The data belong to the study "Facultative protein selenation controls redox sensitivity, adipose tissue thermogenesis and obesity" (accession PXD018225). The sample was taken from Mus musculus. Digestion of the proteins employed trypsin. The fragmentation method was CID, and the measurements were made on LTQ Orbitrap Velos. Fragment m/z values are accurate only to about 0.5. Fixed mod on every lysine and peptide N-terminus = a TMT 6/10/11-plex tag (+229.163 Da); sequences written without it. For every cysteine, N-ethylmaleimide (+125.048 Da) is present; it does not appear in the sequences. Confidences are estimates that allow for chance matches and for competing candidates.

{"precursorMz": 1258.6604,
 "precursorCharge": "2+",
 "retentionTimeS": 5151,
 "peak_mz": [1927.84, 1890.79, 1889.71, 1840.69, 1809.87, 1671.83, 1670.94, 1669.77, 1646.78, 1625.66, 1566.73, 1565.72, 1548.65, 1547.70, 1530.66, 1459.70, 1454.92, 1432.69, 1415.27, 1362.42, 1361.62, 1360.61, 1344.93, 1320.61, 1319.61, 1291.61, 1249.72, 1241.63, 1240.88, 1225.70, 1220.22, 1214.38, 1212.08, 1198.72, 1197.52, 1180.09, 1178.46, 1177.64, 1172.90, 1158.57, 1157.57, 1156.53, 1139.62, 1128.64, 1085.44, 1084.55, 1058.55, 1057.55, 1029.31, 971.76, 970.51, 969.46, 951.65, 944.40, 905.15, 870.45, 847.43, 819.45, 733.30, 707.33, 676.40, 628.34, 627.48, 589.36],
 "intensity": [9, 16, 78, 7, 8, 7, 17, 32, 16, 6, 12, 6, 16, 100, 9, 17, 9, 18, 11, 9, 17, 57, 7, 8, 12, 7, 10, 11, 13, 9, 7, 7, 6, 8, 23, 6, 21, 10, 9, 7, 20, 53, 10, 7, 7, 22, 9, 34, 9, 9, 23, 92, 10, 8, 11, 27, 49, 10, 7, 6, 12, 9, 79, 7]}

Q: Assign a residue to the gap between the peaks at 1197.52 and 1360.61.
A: For a gap of 163.09, the match is tyrosine (Y), with residue mass 163.06.

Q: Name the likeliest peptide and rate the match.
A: ANSSSGNPLVYLDVGADGQPLGR
P(correct): 99%

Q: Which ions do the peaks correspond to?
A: {"1547.70": "b13", "969.46": "y10", "627.48": "y6", "1889.71": "b17", "1360.61": "y13", "1156.53": "b10", "847.43": "b7", "1057.55": "b9", "1669.77": "y16", "870.45": "y9", "1197.52": "y12", "970.51": "y10 M+1", "1084.55": "y11", "1157.57": "b10 M+1", "1432.69": "b12", "1361.62": "y13 M+1", "1670.94": "y16 M+1", "1459.70": "y14", "1890.79": "b17 M+1", "1548.65": "b13 M+1", "1646.78": "b14", "1319.61": "b11", "676.40": "b5", "819.45": "a7", "1139.62": "b10-NH3", "1249.72": "prec-H2O 2+", "1530.66": "b13-NH3", "1058.55": "b9 M+1", "628.34": "y6 M+1", "1927.84": "y19", "944.40": "b8", "1320.61": "b11 M+1", "589.36": "b4", "1085.44": "y11 M+1", "733.30": "b6", "1291.61": "a11", "1128.64": "a10"}

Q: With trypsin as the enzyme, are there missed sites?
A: It has none.

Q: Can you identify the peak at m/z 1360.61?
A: That's y13 at m/z 1360.61, in other words the last 13 residues (YLDVGADGQPLGR), charge 1+.

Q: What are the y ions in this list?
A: y6, y9, y10, y11, y12, y13, y14, y16 and y19.